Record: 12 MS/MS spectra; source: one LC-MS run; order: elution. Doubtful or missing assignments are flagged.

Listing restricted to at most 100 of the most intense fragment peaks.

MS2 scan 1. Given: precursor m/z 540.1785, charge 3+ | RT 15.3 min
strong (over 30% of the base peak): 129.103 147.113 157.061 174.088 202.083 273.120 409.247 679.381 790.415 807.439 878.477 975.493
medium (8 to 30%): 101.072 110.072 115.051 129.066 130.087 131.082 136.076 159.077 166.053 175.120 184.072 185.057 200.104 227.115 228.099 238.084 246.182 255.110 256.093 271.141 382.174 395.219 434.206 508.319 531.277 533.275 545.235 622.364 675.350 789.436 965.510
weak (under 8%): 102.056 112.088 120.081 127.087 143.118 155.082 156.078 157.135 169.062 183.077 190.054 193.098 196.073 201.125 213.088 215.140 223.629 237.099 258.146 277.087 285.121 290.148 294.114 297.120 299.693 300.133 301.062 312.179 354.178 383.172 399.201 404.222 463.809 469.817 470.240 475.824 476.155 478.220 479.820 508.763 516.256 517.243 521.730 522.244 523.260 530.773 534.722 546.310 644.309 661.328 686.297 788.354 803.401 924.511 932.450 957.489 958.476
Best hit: no reliable match
Several fragments fit a peptide of similar m/z: NSAQGNVYVK/2 at m/z 540.28, with 147.113 = y1, 202.083 = b2, 246.182 = y2, 273.120 = b3, 409.247 = y3, 679.381 = y6, 807.439 = y7, 878.477 = y8, 965.510 = y9

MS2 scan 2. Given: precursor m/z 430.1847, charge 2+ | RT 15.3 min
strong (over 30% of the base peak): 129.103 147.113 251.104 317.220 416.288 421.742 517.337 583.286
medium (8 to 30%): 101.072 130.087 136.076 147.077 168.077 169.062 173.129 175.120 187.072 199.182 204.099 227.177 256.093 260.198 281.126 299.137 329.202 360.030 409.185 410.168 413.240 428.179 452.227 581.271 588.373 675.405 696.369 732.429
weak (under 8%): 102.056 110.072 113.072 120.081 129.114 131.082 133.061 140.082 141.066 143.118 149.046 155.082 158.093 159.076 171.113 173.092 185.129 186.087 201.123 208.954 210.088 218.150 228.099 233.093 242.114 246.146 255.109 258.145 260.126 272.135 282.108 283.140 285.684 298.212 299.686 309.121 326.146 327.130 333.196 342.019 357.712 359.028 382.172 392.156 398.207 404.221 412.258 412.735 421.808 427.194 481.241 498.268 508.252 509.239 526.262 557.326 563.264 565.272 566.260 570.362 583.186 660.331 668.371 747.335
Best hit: unassigned

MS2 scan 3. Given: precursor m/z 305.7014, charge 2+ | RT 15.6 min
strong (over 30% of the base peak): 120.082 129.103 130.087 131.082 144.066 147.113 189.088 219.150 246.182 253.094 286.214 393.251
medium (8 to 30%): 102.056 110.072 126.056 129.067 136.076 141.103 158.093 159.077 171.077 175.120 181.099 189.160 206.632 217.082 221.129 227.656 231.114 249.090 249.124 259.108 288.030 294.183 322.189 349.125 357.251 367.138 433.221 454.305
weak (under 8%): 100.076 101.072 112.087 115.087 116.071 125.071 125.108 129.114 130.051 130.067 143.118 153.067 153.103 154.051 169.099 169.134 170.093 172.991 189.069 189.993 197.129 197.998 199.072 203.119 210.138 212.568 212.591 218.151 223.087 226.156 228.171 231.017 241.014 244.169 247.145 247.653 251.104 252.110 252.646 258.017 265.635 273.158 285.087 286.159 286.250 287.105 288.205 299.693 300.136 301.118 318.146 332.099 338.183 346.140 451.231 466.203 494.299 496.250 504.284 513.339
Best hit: unassigned

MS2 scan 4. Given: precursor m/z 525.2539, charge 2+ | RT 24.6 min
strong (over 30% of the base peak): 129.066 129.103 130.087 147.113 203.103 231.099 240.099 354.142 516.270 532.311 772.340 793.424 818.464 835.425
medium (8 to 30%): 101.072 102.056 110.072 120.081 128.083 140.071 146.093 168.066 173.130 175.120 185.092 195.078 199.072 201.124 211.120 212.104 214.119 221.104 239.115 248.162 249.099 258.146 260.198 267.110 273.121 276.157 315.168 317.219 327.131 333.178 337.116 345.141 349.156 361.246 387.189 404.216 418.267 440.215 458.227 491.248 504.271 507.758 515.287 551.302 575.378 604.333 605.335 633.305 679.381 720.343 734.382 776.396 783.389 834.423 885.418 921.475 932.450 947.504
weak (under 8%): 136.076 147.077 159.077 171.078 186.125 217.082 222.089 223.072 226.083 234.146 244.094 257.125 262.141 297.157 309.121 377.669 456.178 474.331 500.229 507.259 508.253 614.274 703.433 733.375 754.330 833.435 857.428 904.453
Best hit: ESLSEVEEK, 90%
Precursor error: +0.8 ppm | Cleavages seen: 6 of 8 | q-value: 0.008 | Protein match: Leucine-rich repeat flightless-interacting protein 2 (LRRFIP2, Q9Y608)
Identified fragments: 147.113 = y1, 129.103 = y1-H2O, 130.087 = y1-NH3, 720.343 = y6, 102.056 = a1, 504.271 = y4, 199.072 = b2-H2O, 276.157 = y2, 387.189 = y3-H2O, 258.146 = y2-H2O, 633.305 = y5, 217.082 = b2, 833.435 = y7
Probable co-eluting peptide: TEDQTLITK/2 at m/z 524.78, with 231.099 = b2, 248.162 = y2, 361.246 = y3, 474.331 = y4, 575.378 = y5, 703.433 = y6, 818.464 = y7, 947.504 = y8

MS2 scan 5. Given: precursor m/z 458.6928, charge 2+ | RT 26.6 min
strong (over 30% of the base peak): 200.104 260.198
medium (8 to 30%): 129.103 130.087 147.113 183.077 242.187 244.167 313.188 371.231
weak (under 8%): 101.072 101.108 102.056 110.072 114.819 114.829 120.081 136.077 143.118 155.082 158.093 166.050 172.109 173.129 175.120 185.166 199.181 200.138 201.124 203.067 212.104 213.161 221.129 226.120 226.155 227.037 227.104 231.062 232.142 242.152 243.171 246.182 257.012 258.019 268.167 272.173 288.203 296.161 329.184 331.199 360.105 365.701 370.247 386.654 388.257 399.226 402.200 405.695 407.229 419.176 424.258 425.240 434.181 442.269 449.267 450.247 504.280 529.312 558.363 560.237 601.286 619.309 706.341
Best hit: unassigned

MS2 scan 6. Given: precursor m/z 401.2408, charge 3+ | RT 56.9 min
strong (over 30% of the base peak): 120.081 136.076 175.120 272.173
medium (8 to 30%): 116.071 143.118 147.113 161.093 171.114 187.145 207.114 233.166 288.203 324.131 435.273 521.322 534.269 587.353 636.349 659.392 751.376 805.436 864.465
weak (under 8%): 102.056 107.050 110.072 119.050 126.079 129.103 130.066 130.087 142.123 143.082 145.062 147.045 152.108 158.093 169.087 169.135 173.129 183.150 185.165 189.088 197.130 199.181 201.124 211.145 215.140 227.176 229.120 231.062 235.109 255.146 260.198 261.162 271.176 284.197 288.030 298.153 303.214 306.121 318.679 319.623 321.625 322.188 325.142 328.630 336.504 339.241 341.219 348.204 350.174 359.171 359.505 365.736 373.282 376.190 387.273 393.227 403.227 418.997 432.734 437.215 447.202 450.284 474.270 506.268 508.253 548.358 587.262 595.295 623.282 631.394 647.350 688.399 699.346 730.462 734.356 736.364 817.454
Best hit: LGLIPIHADPR, 60%; anything else, 40%
Identified fragments: 272.173 = y2, 175.120 = y1, 534.269 = int PIHAD, 324.131 = int HAD, 805.436 = y7, 171.114 = b2, 143.118 = a2, 110.072 = immonium H, 284.197 = b3, 298.153 = y5(2+), 595.295 = y5, 348.204 = int PIH, 158.093 = y1-NH3, 255.146 = y2-NH3, 322.188 = int IHA, 437.215 = int IHAD

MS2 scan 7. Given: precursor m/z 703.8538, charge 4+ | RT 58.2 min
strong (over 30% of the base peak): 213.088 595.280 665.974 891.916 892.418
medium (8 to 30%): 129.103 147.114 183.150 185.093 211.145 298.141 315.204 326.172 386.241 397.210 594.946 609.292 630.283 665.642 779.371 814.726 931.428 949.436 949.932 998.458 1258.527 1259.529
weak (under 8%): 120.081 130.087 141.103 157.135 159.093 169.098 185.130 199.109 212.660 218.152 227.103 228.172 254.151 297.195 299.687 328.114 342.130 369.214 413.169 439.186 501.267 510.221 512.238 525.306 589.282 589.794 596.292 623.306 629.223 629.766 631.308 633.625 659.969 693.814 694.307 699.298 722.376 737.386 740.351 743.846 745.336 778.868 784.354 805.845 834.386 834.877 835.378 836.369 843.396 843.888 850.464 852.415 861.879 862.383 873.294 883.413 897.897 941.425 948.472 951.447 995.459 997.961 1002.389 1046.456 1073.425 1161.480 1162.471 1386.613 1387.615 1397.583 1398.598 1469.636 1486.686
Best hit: none found

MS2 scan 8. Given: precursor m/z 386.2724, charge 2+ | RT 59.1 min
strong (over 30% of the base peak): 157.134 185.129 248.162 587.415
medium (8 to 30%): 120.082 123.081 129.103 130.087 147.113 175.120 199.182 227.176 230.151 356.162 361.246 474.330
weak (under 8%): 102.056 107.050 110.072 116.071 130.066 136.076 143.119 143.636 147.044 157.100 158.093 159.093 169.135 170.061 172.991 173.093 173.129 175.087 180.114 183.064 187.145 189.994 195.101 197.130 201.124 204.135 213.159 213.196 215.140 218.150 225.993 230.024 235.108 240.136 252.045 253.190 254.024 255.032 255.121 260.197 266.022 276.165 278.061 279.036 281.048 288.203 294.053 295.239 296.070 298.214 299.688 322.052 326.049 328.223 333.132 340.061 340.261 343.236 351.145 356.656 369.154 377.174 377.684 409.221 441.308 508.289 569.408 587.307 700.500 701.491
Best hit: no peptide assigned

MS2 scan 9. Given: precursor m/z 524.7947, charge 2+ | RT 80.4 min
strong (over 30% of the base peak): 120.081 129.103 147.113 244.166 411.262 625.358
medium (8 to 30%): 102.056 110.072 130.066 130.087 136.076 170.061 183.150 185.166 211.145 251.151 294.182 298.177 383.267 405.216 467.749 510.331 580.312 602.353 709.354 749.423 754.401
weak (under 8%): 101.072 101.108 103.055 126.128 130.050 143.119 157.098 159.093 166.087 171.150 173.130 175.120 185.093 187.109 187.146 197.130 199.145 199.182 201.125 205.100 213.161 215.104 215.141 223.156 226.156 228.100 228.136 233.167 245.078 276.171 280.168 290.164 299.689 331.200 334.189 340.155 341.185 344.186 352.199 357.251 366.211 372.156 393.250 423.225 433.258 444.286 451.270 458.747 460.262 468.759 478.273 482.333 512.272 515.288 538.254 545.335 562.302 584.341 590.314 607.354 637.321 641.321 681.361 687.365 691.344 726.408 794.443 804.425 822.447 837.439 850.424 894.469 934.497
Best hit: unassigned

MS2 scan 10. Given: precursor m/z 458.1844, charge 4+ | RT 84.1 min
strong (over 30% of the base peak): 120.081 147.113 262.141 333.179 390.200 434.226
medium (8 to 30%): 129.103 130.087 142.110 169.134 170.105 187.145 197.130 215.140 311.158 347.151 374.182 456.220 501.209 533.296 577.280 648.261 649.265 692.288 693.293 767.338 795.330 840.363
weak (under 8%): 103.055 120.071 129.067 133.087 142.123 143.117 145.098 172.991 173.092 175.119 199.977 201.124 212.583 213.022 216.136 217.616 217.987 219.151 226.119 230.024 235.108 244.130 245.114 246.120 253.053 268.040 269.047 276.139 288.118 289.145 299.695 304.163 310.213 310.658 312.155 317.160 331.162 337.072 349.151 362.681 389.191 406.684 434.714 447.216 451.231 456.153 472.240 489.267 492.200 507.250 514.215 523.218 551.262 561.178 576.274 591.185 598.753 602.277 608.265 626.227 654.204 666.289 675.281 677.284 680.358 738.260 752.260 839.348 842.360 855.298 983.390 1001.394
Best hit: no confident match

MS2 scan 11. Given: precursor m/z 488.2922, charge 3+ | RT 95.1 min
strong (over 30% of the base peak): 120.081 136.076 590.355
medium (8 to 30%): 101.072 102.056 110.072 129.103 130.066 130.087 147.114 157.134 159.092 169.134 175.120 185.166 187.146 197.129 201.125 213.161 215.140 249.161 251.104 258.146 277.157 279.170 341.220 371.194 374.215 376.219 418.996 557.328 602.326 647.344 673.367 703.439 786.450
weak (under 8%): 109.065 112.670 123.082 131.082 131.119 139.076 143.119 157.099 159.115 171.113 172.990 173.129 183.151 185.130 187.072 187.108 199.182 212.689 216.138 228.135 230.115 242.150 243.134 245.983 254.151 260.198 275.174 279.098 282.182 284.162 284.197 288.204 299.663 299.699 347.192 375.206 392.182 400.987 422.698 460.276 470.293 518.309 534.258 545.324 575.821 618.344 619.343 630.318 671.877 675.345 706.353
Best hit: no peptide assigned

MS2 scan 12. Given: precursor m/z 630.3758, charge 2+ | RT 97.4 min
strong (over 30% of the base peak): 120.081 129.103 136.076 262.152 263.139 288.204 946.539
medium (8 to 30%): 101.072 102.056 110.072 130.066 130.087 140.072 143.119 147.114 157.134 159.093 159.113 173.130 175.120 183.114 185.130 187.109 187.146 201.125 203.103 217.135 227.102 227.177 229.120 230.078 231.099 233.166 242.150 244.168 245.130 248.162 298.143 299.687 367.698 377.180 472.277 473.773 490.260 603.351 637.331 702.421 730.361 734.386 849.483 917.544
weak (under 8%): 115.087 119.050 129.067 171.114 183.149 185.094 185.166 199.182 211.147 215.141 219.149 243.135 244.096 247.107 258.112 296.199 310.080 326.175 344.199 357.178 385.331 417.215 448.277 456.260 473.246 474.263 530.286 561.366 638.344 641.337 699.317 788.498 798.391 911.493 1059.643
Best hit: ISLPFVVTDLR, 98%
Precursor error: +6.8 ppm | Cleavages seen: 7 of 10 | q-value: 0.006 | Protein match: DDB1- and CUL4-associated factor 15 (DCAF15, Q66K64)
Identified fragments: 120.081 = immonium F, 946.539 = y8, 288.204 = y2, 702.421 = y6, 175.120 = y1, 201.125 = b2, 173.130 = a2, 473.773 = y8(2+), 603.351 = y5, 849.483 = y7, 183.114 = b2-H2O, 344.199 = int PFV, 296.199 = b3-H2O

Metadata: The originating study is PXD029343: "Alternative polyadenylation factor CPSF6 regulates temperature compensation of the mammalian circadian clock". Taxon: Homo sapiens. The study asks how knockdown of the polyadenylation factor CPSF6 alters temperature compensation of the circadian clock in human U-2 OS cells. Control (non-silencing shRNA) and CPSF6 knockdown cells were grown at 32, 37 and 39 °C in four replicates each. Proteomes were compared alongside 3′-end RNA-seq. Proteins were proteolysed with trypsin. The instrument in this experiment was Q Exactive HF; ions were fragmented by HCD.